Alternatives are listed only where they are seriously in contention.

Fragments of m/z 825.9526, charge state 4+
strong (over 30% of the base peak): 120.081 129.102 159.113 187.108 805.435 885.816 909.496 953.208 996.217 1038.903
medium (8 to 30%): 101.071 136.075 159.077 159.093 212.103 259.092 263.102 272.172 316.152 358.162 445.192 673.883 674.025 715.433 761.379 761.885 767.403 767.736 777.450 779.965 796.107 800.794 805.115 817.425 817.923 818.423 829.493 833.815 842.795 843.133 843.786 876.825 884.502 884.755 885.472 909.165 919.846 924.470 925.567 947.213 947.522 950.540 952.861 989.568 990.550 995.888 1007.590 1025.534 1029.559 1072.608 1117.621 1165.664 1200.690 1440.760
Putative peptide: SVEEVEEVAGKMLNQVLVTKQTGEAGKLVSK (fairly high)
Elemental formula: C142H246N38O49S
Monoisotopic mass: 3299.7647 Da
Matched intensity: 42%
Source protein: Succinate--CoA ligase [ADP-forming] subunit beta (sucC, B2UMH5)
Position in protein: 72-102
Order not fixed by the main ion series: S1-V2, A9-K11, M12-L13, N14-Q15, L17-V18, T19-K20, T22-K31
Annotated peaks:
a2: 159.113
y1-H2O: 129.102
b2: 187.108
y29+++: 1038.903
y28+++ M+1: 996.217
b4: 445.192
y26+++: 919.846
y15++: 779.965
y27+++: 952.861
y16++: 829.493
VEE internal: 358.162
immonium Q: 101.071
y24+++: 833.815
y25+++: 876.825
b3: 316.152
y28+++: 995.888
y18++: 950.540
y23+++: 800.794
y11: 1117.621
y23++: 1200.690
y13++: 673.883
y10: 989.568
y20++: 1072.608

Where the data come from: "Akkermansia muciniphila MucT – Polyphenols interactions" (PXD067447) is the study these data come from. Source species: Akkermansia muciniphila ATCC BAA-835. Experimental condition: strain: MucT (ATCC BAA-835); material: cells; medium: basal medium; treatment: vehicle control; time: 12 h. For digestion, trypsin was used. These are HCD spectra acquired on Orbitrap Exploris 480.